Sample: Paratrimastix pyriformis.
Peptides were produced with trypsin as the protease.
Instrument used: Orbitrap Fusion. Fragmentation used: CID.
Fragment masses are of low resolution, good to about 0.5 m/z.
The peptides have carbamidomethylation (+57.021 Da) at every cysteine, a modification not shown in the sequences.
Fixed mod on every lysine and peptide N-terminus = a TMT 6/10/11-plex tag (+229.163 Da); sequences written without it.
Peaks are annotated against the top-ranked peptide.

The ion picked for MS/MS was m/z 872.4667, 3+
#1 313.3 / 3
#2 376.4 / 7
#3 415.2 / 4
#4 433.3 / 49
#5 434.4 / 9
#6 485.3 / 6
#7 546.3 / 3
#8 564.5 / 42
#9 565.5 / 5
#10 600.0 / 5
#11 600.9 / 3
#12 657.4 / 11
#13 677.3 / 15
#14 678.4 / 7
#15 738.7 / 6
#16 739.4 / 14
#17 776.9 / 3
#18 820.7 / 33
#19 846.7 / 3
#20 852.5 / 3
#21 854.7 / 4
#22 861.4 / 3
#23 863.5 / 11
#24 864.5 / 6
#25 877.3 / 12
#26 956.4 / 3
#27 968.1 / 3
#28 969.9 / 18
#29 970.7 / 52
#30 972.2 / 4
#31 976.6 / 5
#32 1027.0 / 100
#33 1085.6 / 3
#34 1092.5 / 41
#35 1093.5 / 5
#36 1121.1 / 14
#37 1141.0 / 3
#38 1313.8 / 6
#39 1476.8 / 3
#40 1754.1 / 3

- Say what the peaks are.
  {"y1": 376.4, "y2": 433.3, "y3": 564.5, "y4": 677.3, "y5": 863.5, "y6": 976.6, "b3": 485.3, "b8": 970.7, "b9": 1085.6, "b10++": 600.0, "b11": 1313.8, "b11++": 657.4, "b12": 1476.8, "b13++": 820.7, "b14++": 877.3, "b15++": 969.9, "b16++": 1027.0, "b17++": 1092.5, "y2-H2O": 415.2, "y3-H2O": 546.3, "y2 iso1": 434.4, "y3 iso1": 565.5, "y4 iso1": 678.4, "y5 iso1": 864.5}

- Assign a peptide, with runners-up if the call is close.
  GVVSPTEADLDYYLWLMGK
Chance of being right: 99%

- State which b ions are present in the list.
  b3, b8, b9, b10, b11, b12, b13, b14, b15, b16 and b17.

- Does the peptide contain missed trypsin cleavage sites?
  Missed sites: 0.

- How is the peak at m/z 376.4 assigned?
  Assignment for m/z 376.4: y1, i.e. the last residue (K), charge 1+.

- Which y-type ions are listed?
  y1, y2, y3, y4, y5 and y6.